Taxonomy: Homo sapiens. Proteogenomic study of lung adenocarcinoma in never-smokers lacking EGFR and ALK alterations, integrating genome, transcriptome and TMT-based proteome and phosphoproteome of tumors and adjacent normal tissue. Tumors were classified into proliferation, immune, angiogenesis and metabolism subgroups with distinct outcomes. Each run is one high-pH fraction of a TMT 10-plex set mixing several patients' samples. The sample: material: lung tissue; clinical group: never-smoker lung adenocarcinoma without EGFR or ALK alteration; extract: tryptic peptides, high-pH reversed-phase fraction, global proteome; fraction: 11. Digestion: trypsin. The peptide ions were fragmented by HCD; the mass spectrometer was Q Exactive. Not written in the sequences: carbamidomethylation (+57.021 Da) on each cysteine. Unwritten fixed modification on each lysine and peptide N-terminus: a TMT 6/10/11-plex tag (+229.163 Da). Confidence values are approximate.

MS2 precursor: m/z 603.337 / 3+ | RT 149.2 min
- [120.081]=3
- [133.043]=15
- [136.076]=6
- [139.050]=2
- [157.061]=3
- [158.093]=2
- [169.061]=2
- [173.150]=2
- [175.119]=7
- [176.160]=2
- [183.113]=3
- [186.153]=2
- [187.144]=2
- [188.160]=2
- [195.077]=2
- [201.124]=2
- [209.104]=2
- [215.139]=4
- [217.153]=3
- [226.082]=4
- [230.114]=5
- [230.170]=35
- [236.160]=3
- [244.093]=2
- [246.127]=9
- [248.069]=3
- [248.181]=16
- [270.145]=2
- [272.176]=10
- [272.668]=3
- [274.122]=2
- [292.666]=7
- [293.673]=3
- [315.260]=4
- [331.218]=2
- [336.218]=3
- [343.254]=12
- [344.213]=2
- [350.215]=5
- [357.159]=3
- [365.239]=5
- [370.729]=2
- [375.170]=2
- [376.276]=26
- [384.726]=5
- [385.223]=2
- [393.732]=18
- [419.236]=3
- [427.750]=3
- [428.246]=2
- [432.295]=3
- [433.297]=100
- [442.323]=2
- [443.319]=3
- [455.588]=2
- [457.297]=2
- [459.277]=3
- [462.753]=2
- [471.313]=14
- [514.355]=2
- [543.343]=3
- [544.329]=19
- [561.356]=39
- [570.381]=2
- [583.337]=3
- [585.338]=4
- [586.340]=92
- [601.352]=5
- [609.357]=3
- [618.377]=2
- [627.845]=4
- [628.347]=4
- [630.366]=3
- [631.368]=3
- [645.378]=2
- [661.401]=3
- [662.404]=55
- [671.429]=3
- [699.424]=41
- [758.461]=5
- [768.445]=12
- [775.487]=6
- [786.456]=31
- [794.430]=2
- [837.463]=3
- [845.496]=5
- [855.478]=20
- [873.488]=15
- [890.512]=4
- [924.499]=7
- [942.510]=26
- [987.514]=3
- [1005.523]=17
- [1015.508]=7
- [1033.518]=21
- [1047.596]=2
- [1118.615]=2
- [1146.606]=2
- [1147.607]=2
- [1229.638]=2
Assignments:
  376.276 y1
  433.297 y2
  217.153 y2^2+
  561.356 y3
  662.404 y4
  775.487 y5
  343.254 b1
  471.313 b2
  586.340 b3
  699.424 b4
  786.456 b5
  873.488 b6
  1033.518 b7
  1146.606 b8
  543.343 y3-18
  544.329 y3-17
  272.668 y3-17^2+
  645.378 y4-17
  758.461 y5-17
  1005.523 y7-17
  768.445 b5-18
  855.478 b6-18
  1015.508 b7-18
  1229.638 b9-18
  315.260 a1
  443.319 a2
  671.429 a4
  845.496 a6
  1118.615 a8
  183.113 LS-18 internal
  187.144 IT-28 internal
  201.124 LS internal
  215.139 IT internal
  230.114 TQ internal
  244.093 QD internal
  246.127 CI-28 internal
  248.069 SC internal
  274.122 CI internal
  357.159 CIT-18 internal
  375.170 CIT internal
  133.043 imm. C(cam)
  230.170 tag ion
  1147.607 b8 M+1
Call: LQDLSSCITQGK (99%)
Modifications: only the fixed ones | Elemental formula: C71[13C]8H136N18[15N]2O25S | Monoisotopic mass: 1806.9915 Da | Intensity explained: 74% | Organism: Homo sapiens | Observed mass: 1806.989 Da